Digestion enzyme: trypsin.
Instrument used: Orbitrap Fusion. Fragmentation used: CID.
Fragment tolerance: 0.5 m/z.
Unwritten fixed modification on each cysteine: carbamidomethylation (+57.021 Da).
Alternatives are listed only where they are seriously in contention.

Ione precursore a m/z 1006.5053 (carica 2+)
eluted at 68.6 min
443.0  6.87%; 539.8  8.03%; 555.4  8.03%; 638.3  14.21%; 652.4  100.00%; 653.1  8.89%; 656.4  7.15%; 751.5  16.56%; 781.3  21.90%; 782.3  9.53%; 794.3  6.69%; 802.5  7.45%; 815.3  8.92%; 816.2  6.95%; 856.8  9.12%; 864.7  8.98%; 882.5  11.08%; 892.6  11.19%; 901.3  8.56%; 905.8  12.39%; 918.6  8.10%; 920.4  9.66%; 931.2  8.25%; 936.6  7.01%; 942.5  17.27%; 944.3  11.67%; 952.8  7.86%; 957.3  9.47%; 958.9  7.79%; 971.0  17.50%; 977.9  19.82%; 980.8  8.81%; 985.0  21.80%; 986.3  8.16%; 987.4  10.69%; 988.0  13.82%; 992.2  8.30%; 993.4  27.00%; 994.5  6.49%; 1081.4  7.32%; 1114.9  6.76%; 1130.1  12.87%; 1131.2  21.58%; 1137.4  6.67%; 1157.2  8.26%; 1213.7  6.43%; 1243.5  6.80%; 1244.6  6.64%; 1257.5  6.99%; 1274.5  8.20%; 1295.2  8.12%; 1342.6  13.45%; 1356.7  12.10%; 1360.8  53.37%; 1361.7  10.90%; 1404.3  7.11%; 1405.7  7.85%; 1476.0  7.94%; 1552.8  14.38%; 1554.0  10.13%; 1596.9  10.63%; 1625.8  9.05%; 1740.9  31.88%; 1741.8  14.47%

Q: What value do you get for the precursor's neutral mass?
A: Subtract 1.00728 from the m/z and multiply the result by 2: 2010.996 Da.

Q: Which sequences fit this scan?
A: ELGCPVLLEGYEPPADPR
Confidence in the match: almost certain, 99%

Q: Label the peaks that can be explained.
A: {"555.4": "y5", "652.4": "y6", "781.3": "y7", "1243.5": "y11", "1356.7": "y12", "1552.8": "y14", "656.4": "b6", "882.5": "b8", "1360.8": "b12", "1625.8": "b15", "1740.9": "b16", "638.3": "b6-H2O", "751.5": "b7-H2O", "1213.7": "b11-H2O", "1342.6": "b12-H2O", "782.3": "y7 isotope", "1244.6": "y11 isotope", "1361.7": "b12 isotope", "1554.0": "y14 isotope", "1741.8": "b16 isotope"}

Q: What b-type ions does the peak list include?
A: b6, b8, b12, b15 and b16.

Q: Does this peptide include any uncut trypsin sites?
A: There are none.